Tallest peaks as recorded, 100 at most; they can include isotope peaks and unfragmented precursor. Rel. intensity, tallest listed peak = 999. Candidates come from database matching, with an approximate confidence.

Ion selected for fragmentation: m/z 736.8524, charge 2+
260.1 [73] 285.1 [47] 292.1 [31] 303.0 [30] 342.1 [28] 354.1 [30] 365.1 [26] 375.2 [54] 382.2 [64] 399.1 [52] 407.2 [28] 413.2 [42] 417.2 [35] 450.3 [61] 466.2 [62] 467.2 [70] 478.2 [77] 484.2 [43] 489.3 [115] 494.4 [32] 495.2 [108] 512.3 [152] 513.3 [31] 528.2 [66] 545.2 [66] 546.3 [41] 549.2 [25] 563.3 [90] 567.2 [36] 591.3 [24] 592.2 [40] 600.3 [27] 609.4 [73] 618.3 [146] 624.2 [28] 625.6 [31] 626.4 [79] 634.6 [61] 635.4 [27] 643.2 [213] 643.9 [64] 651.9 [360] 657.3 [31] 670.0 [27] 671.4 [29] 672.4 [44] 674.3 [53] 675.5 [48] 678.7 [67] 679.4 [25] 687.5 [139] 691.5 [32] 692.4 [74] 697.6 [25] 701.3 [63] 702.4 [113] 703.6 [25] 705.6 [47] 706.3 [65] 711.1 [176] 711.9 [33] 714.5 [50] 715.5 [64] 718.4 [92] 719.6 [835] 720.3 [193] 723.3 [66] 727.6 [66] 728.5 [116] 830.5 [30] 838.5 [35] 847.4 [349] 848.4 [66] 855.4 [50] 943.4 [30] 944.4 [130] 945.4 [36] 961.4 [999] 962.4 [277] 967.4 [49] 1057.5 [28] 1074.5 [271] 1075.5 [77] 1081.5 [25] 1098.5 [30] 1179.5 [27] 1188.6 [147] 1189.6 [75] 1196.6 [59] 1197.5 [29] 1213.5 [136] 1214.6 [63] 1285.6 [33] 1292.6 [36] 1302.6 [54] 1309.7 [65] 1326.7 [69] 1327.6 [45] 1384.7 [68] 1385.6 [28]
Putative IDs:
1. VANNLNNDENDLK, very high
Elemental formula: C59H97N19O25; Mass error: -0.0 ppm; Intensity explained: 54%; Backbone bonds with an ion: 11 of 12; Taxon: Butyrivibrio fibrisolvens
Explained peaks: 961.4 (y8); 651.9 (y11++); 847.4 (y7); 962.4 (y8 isotope); 1074.5 (y9); 512.3 (b5); 1188.6 (y10); 618.3 (y5); 687.5 (y12++); 1213.5 (b11); 944.4 (y8-NH3); 489.3 (y4); 495.2 (b5-NH3); 626.4 (b6); 1075.5 (y9 isotope); 1189.6 (y10 isotope); 609.4 (b6-NH3); 260.1 (y2); 1326.7 (b12); 848.4 (y7 isotope); 723.3 (b7-NH3); 382.2 (b4-NH3); 1214.6 (b11 isotope); 1196.6 (b11-NH3); 375.2 (y3); 1302.6 (y11); 399.1 (b4); 855.4 (b8); 967.4 (b9-NH3); 285.1 (b3); 1327.6 (b12 isotope); 484.2 (a5); 945.4 (y8-NH3 isotope); 838.5 (b8-NH3); 513.3 (b5 isotope); 943.4 (y8-H2O); 1098.5 (b10); 1197.5 (b11-NH3 isotope); 1057.5 (y9-NH3); 600.3 (y5-H2O); 1081.5 (b10-NH3)

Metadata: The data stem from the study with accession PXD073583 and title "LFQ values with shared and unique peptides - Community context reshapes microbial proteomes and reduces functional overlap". Synthetic consortia of gut-derived bacteria were grown as single cultures, pairwise cultures and four-member communities in YCFA medium with wheat straw fiber or fructose as the carbon source. Proteomes of cell pellets and supernatants were profiled to test how community partners, versus carbon source, shape each species' protein abundance and functional overlap. Peptides were produced with trypsin as the protease. Precursors were fragmented using CID. Expect fragment mass errors of up to 0.5 m/z.